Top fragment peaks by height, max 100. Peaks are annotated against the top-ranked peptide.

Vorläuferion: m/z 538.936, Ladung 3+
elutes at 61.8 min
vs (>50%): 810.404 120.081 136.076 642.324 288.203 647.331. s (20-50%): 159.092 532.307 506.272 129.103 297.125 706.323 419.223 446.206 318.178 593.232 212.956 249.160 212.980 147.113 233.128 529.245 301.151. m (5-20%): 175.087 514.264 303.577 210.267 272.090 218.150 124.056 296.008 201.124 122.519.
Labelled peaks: 147.113 (y1); 318.178 (y3); 419.223 (y4); 532.307 (y5); 647.331 (y6); 810.404 (y7); 446.206 (b5); 593.232 (b6); 706.323 (b7); 129.103 (y1-H2O); 301.151 (y3-NH3); 529.245 (b6-CH4SO); 642.324 (b7-CH4SO); 136.076 (Y immonium)
Rank 1: GAM(+15.99)GIM(+15.99)LVYDITNGK - secure, 99%
Molecular formula: C69H115N17O23S2; Calculated monoisotopic mass: 1613.7793 Da; Matched intensity: 54%; Source protein: small monomeric GTPase (RAB10, A6QLS9); Species: Bos taurus; Measured neutral mass: 1613.786 Da

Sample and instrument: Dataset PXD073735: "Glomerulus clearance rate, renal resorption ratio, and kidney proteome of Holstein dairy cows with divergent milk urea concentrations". Sample origin: Bos taurus. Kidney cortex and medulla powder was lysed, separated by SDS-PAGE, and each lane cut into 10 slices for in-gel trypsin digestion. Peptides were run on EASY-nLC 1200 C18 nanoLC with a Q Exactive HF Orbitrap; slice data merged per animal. Recorded for this sample: strain: German Holstein; material: kidney cortex and medulla; medium: total mixed ration, 15% crude protein. Enzymatic digestion was performed using trypsin. Measured on Q Exactive HF.